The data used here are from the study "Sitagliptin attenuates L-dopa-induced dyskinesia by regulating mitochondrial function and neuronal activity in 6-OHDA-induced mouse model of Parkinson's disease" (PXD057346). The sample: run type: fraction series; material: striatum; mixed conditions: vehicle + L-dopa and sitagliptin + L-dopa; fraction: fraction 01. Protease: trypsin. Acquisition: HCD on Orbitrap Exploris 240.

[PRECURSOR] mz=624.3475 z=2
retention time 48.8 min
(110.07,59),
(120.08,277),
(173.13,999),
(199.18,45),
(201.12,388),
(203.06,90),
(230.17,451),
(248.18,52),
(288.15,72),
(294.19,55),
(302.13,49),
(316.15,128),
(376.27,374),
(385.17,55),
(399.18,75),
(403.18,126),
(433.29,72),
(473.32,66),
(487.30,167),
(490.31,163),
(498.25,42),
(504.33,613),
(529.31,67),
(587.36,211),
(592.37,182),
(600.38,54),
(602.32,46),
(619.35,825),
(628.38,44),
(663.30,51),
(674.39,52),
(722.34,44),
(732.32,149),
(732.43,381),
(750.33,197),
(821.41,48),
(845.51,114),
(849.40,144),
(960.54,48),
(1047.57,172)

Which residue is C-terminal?
The residue is lysine (K).

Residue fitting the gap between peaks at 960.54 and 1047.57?
Observed difference: 87.03. Matching residue: serine (S). Residue mass: 87.03.

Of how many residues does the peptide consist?
It has 9 residues.

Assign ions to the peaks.
y1 +K[+229.1629] 376.27, y2 +Q 504.33, y3 +D 619.35, y4 +I 732.43, y5 +L 845.51, y6 +D 960.54, y7 +S 1047.57, b2 +TV 201.12, b3 +S 288.15, b4 +D 403.18, y2-NH3 487.30, y3-NH3 602.32, b4-H2O 385.17, b5-H2O 498.25, a2 173.13, SD internal 203.06, VSD internal 302.13, SDL internal 316.15, tag ion 230.17

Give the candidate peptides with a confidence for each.
TVSDLIDQK[+229.1629]
Assignment confidence: 99%

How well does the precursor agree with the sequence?
The theoretical m/z is 624.3559, which gives an error of -13.4 ppm.